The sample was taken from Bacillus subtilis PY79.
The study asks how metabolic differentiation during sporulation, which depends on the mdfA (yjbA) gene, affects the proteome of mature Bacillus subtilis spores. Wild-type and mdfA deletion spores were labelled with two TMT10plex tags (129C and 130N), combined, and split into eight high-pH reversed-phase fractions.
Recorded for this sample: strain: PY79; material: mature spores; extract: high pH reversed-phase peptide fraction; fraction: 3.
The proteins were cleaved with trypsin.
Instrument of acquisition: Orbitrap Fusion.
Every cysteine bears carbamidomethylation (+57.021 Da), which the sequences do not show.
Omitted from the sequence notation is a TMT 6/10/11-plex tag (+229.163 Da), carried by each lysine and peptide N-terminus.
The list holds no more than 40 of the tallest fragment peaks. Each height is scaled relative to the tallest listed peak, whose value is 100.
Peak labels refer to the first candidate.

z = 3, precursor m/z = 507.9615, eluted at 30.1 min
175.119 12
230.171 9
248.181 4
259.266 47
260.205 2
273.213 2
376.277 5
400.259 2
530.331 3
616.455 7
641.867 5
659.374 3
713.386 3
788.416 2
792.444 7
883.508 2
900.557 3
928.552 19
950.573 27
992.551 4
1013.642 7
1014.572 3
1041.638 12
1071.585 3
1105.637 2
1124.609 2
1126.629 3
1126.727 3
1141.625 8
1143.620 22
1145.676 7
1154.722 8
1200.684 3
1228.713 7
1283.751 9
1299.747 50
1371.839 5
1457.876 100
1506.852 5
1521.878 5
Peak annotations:
mz,ion
175.119,y1 +R
530.331,y4 +IIE
659.374,y5 +E
788.416,y6 +E
1145.676,y7 +K
992.551,b4
1105.637,b5 +I
928.552,b4-CH4SO
1041.638,b5-CH4SO
1154.722,b6-CH4SO
1521.878,precursor
230.171,cleaved tag
Likeliest peptide: M[+15.9949]KEEIIER (0.90)
Mods: oxidation on M1; Molecular formula: C60[13C]8H118N14[15N]2O20S; Monoisotopic mass: 1520.8638 Da; Matched intensity: 20%; Taxon: Bacillus subtilis; Measured neutral mass: 1520.863 Da; Residues the ladder does not order: I6-E7